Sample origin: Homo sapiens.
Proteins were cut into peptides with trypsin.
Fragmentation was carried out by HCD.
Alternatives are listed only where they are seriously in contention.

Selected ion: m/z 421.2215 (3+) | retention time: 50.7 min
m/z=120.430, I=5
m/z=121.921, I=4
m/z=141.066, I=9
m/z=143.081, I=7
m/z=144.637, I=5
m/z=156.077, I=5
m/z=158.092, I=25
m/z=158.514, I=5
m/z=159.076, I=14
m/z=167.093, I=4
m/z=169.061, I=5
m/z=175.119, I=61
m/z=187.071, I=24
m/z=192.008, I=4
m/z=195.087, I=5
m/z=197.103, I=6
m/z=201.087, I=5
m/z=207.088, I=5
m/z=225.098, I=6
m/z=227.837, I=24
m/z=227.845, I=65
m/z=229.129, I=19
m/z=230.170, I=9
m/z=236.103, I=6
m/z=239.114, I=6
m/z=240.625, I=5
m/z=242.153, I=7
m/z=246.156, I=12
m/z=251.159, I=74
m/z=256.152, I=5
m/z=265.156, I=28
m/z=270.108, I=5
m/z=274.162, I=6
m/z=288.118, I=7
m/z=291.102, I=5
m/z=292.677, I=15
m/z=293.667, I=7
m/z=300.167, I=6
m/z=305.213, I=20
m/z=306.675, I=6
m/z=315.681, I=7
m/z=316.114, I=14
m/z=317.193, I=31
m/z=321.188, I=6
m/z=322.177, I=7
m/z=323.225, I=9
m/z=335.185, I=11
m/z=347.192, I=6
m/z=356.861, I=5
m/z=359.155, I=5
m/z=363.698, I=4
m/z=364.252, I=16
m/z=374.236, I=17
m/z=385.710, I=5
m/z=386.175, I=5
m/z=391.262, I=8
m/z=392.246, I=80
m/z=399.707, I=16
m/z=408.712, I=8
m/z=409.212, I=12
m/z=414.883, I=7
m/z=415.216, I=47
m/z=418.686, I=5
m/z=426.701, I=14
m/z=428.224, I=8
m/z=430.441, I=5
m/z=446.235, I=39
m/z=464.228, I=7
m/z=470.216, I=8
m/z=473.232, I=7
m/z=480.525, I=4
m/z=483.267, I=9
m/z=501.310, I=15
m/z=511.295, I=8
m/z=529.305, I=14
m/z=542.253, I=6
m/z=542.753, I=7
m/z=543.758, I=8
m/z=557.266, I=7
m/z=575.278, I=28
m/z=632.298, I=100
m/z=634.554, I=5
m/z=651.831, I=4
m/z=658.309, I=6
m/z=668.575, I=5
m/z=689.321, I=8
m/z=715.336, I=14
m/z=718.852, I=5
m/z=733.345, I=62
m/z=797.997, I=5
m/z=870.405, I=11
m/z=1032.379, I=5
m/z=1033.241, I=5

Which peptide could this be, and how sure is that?
(tmtpro)-SHTGEEAAR - near certain

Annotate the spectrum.
175.12,y1
246.16,y2
317.19,y3
446.24,y4
575.28,y5
632.30,y6
733.35,y7
870.41,y8
392.25,b1
529.31,b2
265.16,b2^2
315.68,b3^2
408.71,b5^2
473.23,b6^2
158.09,y1-17
229.13,y2-17
300.17,y3-17
428.22,y4-18
557.27,y5-18
715.34,y7-18
426.70,y8-18^2
511.30,b2-18
256.15,b2-18^2
306.68,b3-18^2
335.19,b4-18^2
399.71,b5-18^2
464.23,b6-18^2
364.25,a1
501.31,a2
415.22,p-18^3
141.07,int(TG-18)
143.08,int(AA)
159.08,int(TG)
169.06,int(GE-18)
187.07,int(GE)
201.09,int(EA)
239.11,int(HT)
270.11,int(TGE-18)
288.12,int(TGE)
316.11,int(GEE)
305.21,tag ion

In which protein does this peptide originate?
Copine-2 (CPNE2, Q96FN4), residues 492 to 500.

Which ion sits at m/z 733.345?
m/z 733.345, ion y7, the last 7 residues (TGEEAAR), charge 1+.

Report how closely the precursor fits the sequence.
The mass error is +3.4 ppm, as the calculated m/z is 421.2200.

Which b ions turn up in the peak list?
b1, b2, b3, b5 and b6.